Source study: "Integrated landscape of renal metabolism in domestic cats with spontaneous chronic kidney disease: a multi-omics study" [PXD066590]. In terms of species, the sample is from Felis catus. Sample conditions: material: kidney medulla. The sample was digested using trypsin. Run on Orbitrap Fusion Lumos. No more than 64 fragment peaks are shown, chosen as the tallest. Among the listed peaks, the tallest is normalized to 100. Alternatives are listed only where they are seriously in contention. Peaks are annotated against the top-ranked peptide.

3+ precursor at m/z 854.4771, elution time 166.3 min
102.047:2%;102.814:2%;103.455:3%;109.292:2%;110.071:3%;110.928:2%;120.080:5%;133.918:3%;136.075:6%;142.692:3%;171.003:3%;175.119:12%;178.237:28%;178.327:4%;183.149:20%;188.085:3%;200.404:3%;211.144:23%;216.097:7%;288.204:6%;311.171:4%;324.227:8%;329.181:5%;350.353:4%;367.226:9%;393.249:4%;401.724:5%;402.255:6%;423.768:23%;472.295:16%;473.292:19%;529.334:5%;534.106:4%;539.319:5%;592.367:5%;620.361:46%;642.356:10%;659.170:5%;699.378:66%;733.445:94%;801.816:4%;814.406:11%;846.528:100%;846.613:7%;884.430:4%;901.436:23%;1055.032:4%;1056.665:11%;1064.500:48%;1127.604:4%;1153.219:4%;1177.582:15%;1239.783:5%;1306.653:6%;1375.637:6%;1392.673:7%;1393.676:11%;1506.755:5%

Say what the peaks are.
ion	m/z
immonium F	120.08
immonium Y	136.08
y(1)+	175.12
internal LP-CO	183.15
internal LP	211.14
internal SQ	216.10
y(2)+	288.20
internal LSQ-H2O	311.17
internal LLP	324.23
internal LSQ	329.18
b(2)+	402.26
b(3)+	473.29
internal PILSQ	539.32
a(4)+	592.37
b(4)+	620.36
y(6)+	642.36
y(7)+	699.38
b(5)+	733.45
y(8)+	814.41
b(6)+	846.53
y(9)+	901.44
b(8)+	1056.67
y(10)+	1064.50
y(11)+	1177.58
y(13)-NH3+	1375.64
y(13)+	1392.67
y(13)+ isotope	1393.68

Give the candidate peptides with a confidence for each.
[TMT6plex]-TAAFLLPILSQIYSDGPGEALR, near certain